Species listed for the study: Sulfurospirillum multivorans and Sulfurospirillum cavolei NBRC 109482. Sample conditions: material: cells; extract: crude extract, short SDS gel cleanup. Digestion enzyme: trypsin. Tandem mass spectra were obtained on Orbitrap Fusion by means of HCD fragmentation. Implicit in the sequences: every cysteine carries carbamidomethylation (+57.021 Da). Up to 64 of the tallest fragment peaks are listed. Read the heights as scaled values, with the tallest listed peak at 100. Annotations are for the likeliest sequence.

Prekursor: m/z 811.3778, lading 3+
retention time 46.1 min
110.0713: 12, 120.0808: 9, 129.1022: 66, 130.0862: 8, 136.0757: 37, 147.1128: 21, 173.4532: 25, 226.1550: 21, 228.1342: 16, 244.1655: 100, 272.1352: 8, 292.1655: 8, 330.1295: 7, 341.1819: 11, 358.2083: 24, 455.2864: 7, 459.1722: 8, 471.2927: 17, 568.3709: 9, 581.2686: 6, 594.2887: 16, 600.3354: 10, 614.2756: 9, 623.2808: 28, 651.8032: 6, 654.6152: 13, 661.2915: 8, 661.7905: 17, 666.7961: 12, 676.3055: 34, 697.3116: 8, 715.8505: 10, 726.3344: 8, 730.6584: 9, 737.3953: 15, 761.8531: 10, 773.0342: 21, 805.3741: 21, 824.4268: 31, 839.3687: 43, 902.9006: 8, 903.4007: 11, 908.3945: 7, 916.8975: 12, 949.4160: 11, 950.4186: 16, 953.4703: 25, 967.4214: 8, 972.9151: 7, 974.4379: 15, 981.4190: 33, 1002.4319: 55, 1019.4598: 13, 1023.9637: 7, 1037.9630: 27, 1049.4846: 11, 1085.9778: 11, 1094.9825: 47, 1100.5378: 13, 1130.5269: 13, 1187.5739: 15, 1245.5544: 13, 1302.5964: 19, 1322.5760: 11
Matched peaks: 244.1655: y2, 129.1022: y1-H2O, 1002.4319: b7, 1094.9825: b17++, 839.3687: b6, 136.0757: imm Y, 676.3055: b5, 981.4190: b15++, 824.4268: y7, 623.2808: b9++, 1037.9630: b16++, 953.4703: y8, 358.2083: y3, 773.0342: y18+++, 226.1550: y2-H2O, 147.1128: y1, 805.3741: p-H2O+++, 1302.5964: y11, 471.2927: y4, 228.1342: IN internal, 594.2887: y10++, 974.4379: a7, 737.3953: y6, 1187.5739: y10, 1100.5378: y9, 1130.5269: b8, 1245.5544: b9, 916.8975: b14++, 110.0713: imm H, 666.7961: b10++, 341.1819: y3-NH3, 1085.9778: b17-H2O++, 715.8505: y12++, 600.3354: y5, 120.0808: imm F, 614.2756: b9-H2O++, 292.1655: YK internal, 130.0862: y1-NH3, 272.1352: b2, 651.8032: y11++
Sequences that fit:
- DRQFEYYKDSFESHEINPK | 99%
PTMs: none; Chemical formula: C109H154N28O36; Explained intensity: 79%; Backbone bonds with an ion: 16 of 18; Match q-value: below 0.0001; From protein: Polysaccharide polymerase (SMUL_2493, A0AA86AQE0); Organism: Sulfurospirillum multivorans; Order taken from the database: Q3-E5